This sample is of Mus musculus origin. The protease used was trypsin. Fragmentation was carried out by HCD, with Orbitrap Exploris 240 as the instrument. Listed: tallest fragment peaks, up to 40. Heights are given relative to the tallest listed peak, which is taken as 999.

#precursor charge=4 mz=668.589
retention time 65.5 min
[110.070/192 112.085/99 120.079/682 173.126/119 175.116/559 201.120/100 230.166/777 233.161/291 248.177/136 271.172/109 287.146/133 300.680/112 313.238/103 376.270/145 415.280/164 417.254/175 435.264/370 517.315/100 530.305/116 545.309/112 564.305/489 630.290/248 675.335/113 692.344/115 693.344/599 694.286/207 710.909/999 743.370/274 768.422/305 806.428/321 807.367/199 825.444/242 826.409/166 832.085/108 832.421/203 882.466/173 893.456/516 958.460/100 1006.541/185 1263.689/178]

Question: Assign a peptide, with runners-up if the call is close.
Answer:
1. IFRQM[Oxidation]DTNNDGK[TMT6plex]LSLEEFIR (prob. 0.99)

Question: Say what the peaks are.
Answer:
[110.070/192[?] 112.085/99[R-NH3 immonium] 120.079/682[F immonium] 173.126/119[int. LS-CO] 175.116/559[y1] 201.120/100[int. LS] 230.166/777[whole tag] 233.161/291[a2] 248.177/136[?] 271.172/109[y2-NH3] 287.146/133[?] 300.680/112[?] 313.238/103[?] 376.270/145[?] 415.280/164[int. GK[TMT6plex]] 417.254/175[b3] 435.264/370[y3] 517.315/100[a4] 530.305/116[int. DGK[TMT6plex]] 545.309/112[b4] 564.305/489[y4] 630.290/248[?] 675.335/113[y5-H2O] 692.344/115[b5] 693.344/599[y5] 694.286/207[?] 710.909/999[y10++] 743.370/274[b6-CH4SO] 768.422/305[y11++] 806.428/321[y6] 807.367/199[b6] 825.444/242[y12++] 826.409/166[?] 832.085/108[?] 832.421/203[?] 882.466/173[y13++] 893.456/516[y7] 958.460/100[b8-CH4SO] 1006.541/185[y8] 1263.689/178[?]]

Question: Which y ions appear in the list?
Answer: y1, y3, y4, y5, y6, y7, y8, y10, y11, y12 and y13.

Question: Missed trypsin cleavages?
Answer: 2, located after R3 and K12.